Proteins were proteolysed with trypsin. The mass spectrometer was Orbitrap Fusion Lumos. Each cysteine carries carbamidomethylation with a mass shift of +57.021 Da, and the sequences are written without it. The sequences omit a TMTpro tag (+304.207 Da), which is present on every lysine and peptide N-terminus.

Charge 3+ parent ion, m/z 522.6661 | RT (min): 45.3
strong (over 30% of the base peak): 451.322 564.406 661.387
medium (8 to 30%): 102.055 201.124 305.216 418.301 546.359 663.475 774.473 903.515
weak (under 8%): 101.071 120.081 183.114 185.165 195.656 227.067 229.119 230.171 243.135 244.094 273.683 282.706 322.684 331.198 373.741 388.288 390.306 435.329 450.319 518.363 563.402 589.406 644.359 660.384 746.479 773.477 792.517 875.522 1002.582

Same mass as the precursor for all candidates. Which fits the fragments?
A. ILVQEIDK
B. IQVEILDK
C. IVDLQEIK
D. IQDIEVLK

The answer is D. The b and y ions that match come to 2 for A, 5 for B, 5 for C and 11 for D.

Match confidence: almost certain
Ions assigned: 661.39 [b3+] | 451.32 [y1+] | 564.41 [y2+] | 903.52 [b5+] | 418.30 [b1+] | 774.47 [b4+] | 546.36 [b2+] | 663.48 [y3+] | 102.06 [imm E] | 201.12 [internal DI-CO] | 305.22 [intact tag] | 390.31 [a1+] | 792.52 [y4+] | 875.52 [a5+] | 101.07 [imm Q] | 244.09 [internal QD] | 746.48 [a4+] | 229.12 [internal DI] | 644.36 [b3-NH3+] | 1002.58 [b6+] | 243.14 [internal IE] | 518.36 [a2+] | 282.71 [y2++]